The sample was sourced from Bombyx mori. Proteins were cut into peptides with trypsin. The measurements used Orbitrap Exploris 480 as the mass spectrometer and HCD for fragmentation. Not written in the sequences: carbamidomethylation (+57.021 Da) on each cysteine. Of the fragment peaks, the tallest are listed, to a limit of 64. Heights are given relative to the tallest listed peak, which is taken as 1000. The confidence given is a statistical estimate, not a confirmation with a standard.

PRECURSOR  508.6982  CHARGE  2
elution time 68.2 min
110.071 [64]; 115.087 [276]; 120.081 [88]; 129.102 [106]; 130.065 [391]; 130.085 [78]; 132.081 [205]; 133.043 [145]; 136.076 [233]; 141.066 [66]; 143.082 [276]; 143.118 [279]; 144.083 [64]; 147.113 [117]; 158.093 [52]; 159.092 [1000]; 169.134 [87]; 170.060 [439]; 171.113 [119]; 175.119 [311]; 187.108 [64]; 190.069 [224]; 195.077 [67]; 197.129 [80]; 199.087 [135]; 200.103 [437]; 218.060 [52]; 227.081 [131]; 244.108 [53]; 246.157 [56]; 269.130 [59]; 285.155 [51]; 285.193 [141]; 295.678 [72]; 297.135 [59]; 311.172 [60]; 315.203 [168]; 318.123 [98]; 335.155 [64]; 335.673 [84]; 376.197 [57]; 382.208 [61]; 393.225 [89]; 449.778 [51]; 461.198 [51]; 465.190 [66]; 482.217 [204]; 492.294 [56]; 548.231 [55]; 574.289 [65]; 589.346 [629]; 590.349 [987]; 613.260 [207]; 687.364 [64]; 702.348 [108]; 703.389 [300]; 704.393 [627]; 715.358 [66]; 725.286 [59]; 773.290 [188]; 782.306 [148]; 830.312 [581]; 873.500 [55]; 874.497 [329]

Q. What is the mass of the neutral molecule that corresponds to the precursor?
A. The expression (m/z − 1.00728) × 2 evaluates to 1015.382 Da.

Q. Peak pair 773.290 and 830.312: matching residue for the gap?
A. Delta = 57.022; match: glycine (G) (residue mass 57.021).

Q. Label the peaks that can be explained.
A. 175.119 y1+, 482.217 y3+, 613.260 y4+, 773.290 y5+, 830.312 y6+, 244.108 b2+, 158.093 y1-NH3+, 318.123 y2-NH3+, 465.190 y3-NH3+, 120.081 imm F, 133.043 imm C(cam), 159.092 imm W

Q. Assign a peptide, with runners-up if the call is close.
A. {"WGCMFCR": "confident, 99%"}